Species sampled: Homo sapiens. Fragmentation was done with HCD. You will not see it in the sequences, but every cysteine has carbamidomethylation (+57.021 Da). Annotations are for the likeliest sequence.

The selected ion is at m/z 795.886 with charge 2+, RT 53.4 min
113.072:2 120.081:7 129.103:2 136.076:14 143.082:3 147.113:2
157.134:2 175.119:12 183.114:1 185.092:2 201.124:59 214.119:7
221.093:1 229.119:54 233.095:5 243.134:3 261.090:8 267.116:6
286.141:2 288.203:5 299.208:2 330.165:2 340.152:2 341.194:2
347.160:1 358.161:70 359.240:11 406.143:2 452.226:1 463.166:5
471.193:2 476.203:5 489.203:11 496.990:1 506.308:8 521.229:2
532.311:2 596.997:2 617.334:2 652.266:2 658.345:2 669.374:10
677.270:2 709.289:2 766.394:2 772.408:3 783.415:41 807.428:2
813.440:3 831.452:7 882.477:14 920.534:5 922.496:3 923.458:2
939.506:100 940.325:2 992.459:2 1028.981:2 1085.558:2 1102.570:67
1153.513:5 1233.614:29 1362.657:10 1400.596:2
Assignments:
imm. F	120.081
imm. Y	136.076
y1	175.119
a2	201.124
internal-VN	214.119
internal-YG	221.093
b2	229.119
internal-EM-CO	233.095
internal-LE	243.134
internal-EM	261.090
y2	288.203
a3	330.165
b3-H2O	340.152
b3	358.161
y3	359.240
b4-H2O	471.193
b4	489.203
y4	506.308
b5	652.266
y5	669.374
b6	709.289
y6-NH3	766.394
y6	783.415
y7	882.477
y8	939.506
y9	1102.570
y10	1233.614
y11	1362.657
Ranked matches:
#1 DLEMYGVNYFAIR, probability 0.99
Modifications: none; Formula: C73H107N17O21S; Calculated mass: 1589.7548 Da; Backbone bonds with an ion: 11 of 12; Protein: Merlin (NF2, P35240); Precursor neutral mass: 1589.757 Da